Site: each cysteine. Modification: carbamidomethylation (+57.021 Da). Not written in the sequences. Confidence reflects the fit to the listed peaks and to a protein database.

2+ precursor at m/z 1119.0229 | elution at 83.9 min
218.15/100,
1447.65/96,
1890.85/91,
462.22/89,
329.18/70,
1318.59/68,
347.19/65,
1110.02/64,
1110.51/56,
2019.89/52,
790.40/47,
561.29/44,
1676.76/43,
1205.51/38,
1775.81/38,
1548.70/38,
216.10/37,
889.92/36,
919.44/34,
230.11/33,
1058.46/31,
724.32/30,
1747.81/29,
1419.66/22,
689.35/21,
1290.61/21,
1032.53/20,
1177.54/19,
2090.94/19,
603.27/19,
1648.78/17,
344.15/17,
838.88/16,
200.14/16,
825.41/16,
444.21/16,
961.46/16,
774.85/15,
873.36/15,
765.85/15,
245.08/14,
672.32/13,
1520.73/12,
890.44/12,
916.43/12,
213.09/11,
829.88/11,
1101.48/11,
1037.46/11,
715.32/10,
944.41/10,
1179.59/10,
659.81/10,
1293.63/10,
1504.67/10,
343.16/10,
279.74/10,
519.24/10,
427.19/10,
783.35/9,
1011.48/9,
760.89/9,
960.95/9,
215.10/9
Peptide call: SQQDEERANFLETQVDEAK
Confidence in the match: secure, 99%
Explained intensity: 89% | Cleavages seen: 17 of 18 | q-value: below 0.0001 | Protein match: Tropomyosin isoforms c/e (lev-11, Q27249) | Precursor neutral mass: 2236.031 Da
Peak annotations: 218.15 (y2), 1447.65 (b12), 1890.85 (b16), 462.22 (y4), 329.18 (y3-H2O), 1318.59 (b11), 347.19 (y3), 1110.02 (precursor-H2O++), 1110.51 (precursor-NH3++), 2019.89 (b17), 790.40 (y7), 561.29 (y5), 1676.76 (b14), 1205.51 (b10), 1775.81 (b15), 1548.70 (b13), 216.10 (b2), 889.92 (y15++), 919.44 (y8), 230.11 (int TQ), 1058.46 (b9), 724.32 (b12++), 1419.66 (a12), 689.35 (y6), 1290.61 (a11), 1032.53 (y9), 2090.94 (b18), 603.27 (b10++), 344.15 (b3), 838.88 (b14++), 200.14 (y2-H2O), 825.41 (y14++), 444.21 (y4-H2O), 774.85 (b13++), 873.36 (b7), 765.85 (b13-H2O++), 245.08 (int DE), 672.32 (y6-NH3), 829.88 (b14-H2O++), 1037.46 (b18-NH3++), 715.32 (b12-H2O++), 944.41 (b8), 1179.59 (y10), 659.81 (b11++), 1293.63 (y11), 343.16 (int QVD), 1011.48 (y17++), 760.89 (y13++), 215.10 (int VD)

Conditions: The study's record names Caenorhabditis elegans and Homo sapiens. Protein cleavage by trypsin. Fragmentation by HCD; spectra measured on Q Exactive HF.